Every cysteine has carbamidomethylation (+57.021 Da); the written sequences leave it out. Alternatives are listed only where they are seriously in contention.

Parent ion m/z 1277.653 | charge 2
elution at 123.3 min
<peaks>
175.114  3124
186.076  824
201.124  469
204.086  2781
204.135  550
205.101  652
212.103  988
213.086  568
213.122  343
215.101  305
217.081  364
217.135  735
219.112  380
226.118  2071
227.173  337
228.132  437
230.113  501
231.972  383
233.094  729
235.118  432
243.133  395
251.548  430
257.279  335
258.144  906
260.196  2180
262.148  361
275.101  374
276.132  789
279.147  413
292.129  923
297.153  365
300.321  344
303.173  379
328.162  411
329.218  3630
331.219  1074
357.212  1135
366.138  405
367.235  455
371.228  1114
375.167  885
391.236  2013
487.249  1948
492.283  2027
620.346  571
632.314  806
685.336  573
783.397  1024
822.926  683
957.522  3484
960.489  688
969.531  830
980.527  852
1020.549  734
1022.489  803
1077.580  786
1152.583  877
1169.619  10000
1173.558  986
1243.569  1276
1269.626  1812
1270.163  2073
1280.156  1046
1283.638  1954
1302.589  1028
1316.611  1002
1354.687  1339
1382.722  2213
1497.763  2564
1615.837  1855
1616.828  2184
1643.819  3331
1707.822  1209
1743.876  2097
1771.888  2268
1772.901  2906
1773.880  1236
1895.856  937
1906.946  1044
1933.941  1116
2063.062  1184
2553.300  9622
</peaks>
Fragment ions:
m/z 260.196: y2
m/z 391.236: y3
m/z 492.283: y4
m/z 620.346: y5
m/z 783.397: y6
m/z 357.212: b4
m/z 957.522: b9
m/z 1169.619: b11
m/z 1283.638: b12
m/z 1382.722: b13
m/z 1643.819: b15
m/z 1771.888: b16
m/z 226.118: b3-H2O
m/z 1152.583: b11-NH3
m/z 329.218: a4
m/z 1615.837: a15
m/z 258.144: internal SGI
m/z 328.162: internal NVN
m/z 371.228: internal SGII
m/z 1616.828: a15 isotope
m/z 1772.901: b16 isotope
Proposed peptide: VSGIIETTRPDNVNFQYQTMIK
P(correct): 0.99
PTMs: none
Molecular formula: C112H180N30O36S
Calculated mass: 2553.2897 Da
Cleavages seen: 11 of 21
Organism: Schistosoma mansoni
Measured neutral mass: 2553.291 Da
Stretches of unproven order: V1-I4, I5-R9, P10-D11, N14-F15, I21-K22

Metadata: Taxon: Schistosoma mansoni. Recorded for this sample: material: male head; time: adult, 45 days after mouse infection; sex: male. Digestion enzyme: trypsin.